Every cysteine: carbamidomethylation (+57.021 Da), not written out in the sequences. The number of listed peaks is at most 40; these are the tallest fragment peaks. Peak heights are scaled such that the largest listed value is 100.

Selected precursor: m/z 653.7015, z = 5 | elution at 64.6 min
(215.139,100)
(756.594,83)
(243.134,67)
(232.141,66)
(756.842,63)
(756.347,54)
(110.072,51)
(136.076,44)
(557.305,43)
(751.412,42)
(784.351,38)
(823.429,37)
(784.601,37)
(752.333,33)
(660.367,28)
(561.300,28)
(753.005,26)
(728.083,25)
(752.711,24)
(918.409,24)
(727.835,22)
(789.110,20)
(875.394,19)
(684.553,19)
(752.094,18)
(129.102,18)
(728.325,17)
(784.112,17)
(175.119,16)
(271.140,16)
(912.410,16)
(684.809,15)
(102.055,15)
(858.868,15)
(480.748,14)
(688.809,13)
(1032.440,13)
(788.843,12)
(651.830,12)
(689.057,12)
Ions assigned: 175.119 -> y1 +R, 232.141 -> y2 +G, 561.300 -> y5 +TLD, 660.367 -> y6 +V, 823.429 -> y7 +Y, 480.748 -> y8^2 +H, 651.830 -> y12^2, 875.394 -> y24^3, 243.134 -> b2 +IE, 215.139 -> a2, 271.140 -> int. NGV, 102.055 -> E immonium, 110.072 -> H immonium, 136.076 -> Y immonium
Match: IENGVQACHPTGCGHCLAN[Deamidated]GGLHYVTLDGR [60%]; IEN[Deamidated]GVQACHPTGCGHCLANGGLHYVTLDGR [15%]
Observed mass: 3263.471 Da

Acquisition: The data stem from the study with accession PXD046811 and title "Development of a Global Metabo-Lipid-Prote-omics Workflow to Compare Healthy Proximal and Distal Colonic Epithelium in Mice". The specimen is from Mus musculus. Recorded for this sample: genotype: wild type; health: healthy. The proteins underwent trypsin digestion. The mass spectrometer used was Q Exactive HF-X, with HCD as the fragmentation method.